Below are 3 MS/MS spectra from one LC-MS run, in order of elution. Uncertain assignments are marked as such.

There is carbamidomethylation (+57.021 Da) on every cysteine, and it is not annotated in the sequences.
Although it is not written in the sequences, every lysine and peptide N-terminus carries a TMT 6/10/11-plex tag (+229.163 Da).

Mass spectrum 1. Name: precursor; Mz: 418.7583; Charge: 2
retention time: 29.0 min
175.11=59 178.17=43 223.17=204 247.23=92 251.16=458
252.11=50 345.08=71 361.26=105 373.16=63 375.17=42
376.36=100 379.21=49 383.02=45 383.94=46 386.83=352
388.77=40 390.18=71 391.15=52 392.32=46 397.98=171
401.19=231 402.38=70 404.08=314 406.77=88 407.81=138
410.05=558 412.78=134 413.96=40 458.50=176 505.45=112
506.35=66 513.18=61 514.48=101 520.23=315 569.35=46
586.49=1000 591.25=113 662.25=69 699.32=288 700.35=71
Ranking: no peptide assigned

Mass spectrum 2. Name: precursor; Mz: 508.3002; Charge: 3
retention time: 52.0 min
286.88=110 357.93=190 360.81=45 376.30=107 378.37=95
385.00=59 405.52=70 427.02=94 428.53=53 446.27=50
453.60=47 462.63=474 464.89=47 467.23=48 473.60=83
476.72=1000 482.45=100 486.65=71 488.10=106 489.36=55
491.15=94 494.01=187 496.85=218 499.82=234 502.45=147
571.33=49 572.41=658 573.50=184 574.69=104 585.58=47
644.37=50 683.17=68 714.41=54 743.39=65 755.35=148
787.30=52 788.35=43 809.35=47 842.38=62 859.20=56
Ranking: no peptide assigned

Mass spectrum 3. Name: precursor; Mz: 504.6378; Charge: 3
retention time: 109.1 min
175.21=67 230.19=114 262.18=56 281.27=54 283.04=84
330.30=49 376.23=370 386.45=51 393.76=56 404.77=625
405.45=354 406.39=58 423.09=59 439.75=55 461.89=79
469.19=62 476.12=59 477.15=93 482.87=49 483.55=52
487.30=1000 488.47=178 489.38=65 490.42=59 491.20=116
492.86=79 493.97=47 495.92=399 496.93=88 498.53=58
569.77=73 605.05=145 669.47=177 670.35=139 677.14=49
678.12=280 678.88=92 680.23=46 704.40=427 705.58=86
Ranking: not identified

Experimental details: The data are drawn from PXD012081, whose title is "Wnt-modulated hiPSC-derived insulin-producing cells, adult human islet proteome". The specimen is from Homo sapiens. The study tests whether modulating Wnt signalling (WNT3A, WNT4, WNT5A, WNT5B, WNT5A plus WNT5B, or the tankyrase inhibitor G007-LK) helps hiPSC-derived stage 7 insulin-producing cells mature toward adult human islets. Cells from three hiPSC lines at stages S6, S7 day 7, S7 day 14 and Wnt-modulated S7 cells, together with pooled adult human islets, were compared by TMT 11-plex global proteomics. Each LC-MS run is one basic-pH fraction of a multiplexed pool, so each run holds all conditions. The sample: run type: fraction series; material: hiPSC-derived pancreatic endocrine cells and adult pancreatic islets (mixed in TMT pool); extract: basic pH reversed-phase peptide fraction. Protease for the digest: trypsin. Spectra from Orbitrap Fusion, fragmentation method CID. MS2 resolution: low (0.5 m/z tolerance).